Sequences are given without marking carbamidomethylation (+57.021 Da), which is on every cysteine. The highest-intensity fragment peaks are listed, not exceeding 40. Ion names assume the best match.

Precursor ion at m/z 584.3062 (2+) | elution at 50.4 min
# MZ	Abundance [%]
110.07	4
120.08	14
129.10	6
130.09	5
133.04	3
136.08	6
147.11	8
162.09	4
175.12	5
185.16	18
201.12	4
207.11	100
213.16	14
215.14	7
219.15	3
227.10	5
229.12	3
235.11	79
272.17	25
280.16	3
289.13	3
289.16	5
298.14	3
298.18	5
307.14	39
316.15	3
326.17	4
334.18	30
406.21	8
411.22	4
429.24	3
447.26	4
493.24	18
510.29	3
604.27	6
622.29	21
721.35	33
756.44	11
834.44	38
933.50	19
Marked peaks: 147.11 y1, 307.14 y2, 406.21 y3, 493.24 y4, 622.29 y5, 721.35 y6, 834.44 y7, 933.50 y8, 235.11 b2, 334.18 b3, 447.26 b4, 129.10 y1-H2O, 130.09 y1-NH3, 289.13 y2-H2O, 604.27 y5-H2O, 207.11 a2, 185.16 internal-VL-CO, 201.12 internal-VE-CO, 213.16 internal-VL, 229.12 internal-VE, 298.14 internal-VES-H2O, 316.15 internal-VES, 120.08 imm F, 133.04 imm C(cam)
ID: SFVLVESVCK
Estimated confidence: firm
PTMs: only the fixed ones
Formula: C52H86N12O16S
Monoisotopic mass: 1166.6005 Da
Share of listed intensity explained: 83%
Residues the ladder does not order: S1-F2

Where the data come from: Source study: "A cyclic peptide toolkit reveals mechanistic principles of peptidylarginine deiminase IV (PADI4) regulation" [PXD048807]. In terms of species, the sample is from Mus musculus. The protein sample was treated with trypsin for digestion. Spectra from Q Exactive, fragmentation method HCD.